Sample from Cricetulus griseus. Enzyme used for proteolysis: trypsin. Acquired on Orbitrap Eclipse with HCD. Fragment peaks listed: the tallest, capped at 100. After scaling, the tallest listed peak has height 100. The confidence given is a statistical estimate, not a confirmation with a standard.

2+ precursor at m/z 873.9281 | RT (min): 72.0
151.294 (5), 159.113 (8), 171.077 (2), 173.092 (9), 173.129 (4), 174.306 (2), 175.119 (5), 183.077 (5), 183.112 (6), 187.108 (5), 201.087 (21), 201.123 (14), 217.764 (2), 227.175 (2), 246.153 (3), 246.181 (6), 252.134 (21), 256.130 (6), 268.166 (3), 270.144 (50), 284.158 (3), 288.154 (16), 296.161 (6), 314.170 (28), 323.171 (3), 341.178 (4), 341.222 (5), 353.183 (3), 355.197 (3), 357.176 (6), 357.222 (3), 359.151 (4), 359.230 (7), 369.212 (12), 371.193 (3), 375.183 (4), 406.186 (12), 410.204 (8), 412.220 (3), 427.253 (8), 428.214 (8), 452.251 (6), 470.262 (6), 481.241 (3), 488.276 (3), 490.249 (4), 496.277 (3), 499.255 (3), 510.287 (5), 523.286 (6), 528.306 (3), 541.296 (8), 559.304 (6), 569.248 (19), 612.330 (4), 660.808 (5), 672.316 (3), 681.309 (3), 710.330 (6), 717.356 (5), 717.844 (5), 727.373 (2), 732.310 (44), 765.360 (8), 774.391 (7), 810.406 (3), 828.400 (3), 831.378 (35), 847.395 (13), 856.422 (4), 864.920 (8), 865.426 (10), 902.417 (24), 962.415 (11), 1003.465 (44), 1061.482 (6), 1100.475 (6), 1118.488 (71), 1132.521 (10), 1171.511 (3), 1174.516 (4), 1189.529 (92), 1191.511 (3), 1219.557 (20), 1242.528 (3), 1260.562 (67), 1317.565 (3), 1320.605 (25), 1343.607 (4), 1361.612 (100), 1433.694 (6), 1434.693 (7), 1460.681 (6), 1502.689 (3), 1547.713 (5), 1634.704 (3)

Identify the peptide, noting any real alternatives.
EALLTSAVDHGYDEVK - 99%

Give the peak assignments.
246.181  y2
490.249  y4
710.330  y6
847.395  y7
962.415  y8
1061.482  y9
1132.521  y10
1219.557  y11
1320.605  y12
660.808  y12 2+
1433.694  y13
717.356  y13 2+
201.087  b2
314.170  b3
427.253  b4
528.306  b5
183.077  b2-H2O
296.161  b3-H2O
510.287  b5-H2O
173.092  a2
864.920  prec-H2O 2+
865.426  prec-NH3 2+
1434.693  y13 13C

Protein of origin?
T-complex protein 1 subunit beta (Cct2, G3HZ42), residues 139 to 154.